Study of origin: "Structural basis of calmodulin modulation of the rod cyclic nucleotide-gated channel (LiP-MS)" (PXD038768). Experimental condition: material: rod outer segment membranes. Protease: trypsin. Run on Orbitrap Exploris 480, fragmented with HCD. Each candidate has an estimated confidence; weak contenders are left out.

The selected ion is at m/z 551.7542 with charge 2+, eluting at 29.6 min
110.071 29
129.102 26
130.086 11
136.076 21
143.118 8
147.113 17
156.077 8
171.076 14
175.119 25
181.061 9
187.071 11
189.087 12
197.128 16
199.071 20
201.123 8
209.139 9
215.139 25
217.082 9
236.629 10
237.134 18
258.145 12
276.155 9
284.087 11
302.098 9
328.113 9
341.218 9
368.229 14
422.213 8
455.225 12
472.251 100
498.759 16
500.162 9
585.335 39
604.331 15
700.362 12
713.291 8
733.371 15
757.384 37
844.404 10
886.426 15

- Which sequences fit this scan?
  ESEGDIPAER
Chance of being right: 0.99

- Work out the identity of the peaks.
  y1 (175.12), int(EG) (187.07), a2 (189.09), b2-H2O (199.07), b2 (217.08), int(EGD-H2O) (284.09), int(EGD) (302.10), b3-H2O (328.11), y4-NH3 (455.23), y4 (472.25), b5-H2O (500.16), y5 (585.34), y6 (700.36), y7 (757.38), y8 (886.43)

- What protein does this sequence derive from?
  Sodium/potassium/calcium exchanger 1 (SLC24A1, Q28139), residues 783 to 792.

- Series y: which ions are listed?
  y1, y4, y5, y6, y7 and y8.

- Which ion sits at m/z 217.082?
  The ion b2 gives the peak at m/z 217.082; it corresponds to the first 2 residues (ES), charge 1+.

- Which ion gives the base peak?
  Peak m/z 472.251 -> y4: the last 4 residues (PAER), charge 1+.